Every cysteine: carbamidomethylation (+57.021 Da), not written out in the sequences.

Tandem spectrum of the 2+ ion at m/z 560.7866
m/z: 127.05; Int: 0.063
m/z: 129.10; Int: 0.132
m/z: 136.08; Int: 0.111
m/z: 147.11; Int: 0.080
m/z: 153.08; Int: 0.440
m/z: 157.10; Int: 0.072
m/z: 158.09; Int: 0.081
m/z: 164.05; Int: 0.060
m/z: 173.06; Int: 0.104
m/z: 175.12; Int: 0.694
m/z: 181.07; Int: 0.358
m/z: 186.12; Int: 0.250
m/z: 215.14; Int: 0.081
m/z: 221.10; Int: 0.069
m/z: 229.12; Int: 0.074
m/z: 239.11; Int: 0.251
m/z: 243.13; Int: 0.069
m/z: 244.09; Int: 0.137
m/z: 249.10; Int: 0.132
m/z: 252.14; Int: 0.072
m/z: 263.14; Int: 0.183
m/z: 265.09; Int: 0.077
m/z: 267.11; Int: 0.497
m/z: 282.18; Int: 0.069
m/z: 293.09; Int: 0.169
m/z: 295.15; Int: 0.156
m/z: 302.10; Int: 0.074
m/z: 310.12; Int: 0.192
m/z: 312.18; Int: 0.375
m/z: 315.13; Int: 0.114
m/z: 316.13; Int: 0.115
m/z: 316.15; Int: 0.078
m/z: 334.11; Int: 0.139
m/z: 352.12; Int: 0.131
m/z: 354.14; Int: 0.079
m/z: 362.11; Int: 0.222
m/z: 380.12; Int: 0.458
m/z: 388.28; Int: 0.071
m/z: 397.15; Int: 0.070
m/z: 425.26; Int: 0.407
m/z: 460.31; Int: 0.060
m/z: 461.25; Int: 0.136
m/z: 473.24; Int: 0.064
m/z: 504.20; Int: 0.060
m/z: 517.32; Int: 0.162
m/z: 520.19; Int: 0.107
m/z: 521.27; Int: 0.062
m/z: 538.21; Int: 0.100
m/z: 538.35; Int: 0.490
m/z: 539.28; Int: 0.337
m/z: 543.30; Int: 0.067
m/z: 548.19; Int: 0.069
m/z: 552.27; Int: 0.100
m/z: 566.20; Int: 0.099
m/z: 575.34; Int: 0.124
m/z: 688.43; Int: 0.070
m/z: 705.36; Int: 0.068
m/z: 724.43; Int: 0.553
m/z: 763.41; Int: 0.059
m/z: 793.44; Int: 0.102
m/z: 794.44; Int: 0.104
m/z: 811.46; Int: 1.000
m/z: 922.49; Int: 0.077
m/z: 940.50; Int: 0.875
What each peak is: a(1) (153.08), y(1)-NH3 (158.09), y(1) (175.12), b(1) (181.07), y(2)-NH3 (295.15), b(2) (310.12), y(2) (312.18), b(3) (397.15), y(3) (425.26), y(4) (538.35), p-NH3++ (552.27), y(5) (724.43), y(6)-H2O (793.44), y(6)-NH3 (794.44), y(6) (811.46), y(7)-H2O (922.49), y(7) (940.50)
Peptide: [+43.0058]-HESWLLHR (99%)
Formula: C50H73N17O13 | Calculated mass: 1119.5574 Da | Matched intensity: 51% | Bonds covered: 7 of 7 | Source protein: Deoxycytidine kinase (DCK, P27707) | Observed mass: 1119.559 Da | Order not fixed by the main ion series: none

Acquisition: Origin (species): Homo sapiens. The sample: clinical group: histologically normal; time: adult; material: monocytes; extract: basic reversed-phase peptide fractionation; method: basic reversed-phase fractionation, LTQ Orbitrap Elite; fraction: 12. Protease used: trypsin. For these spectra the fragmentation method was HCD.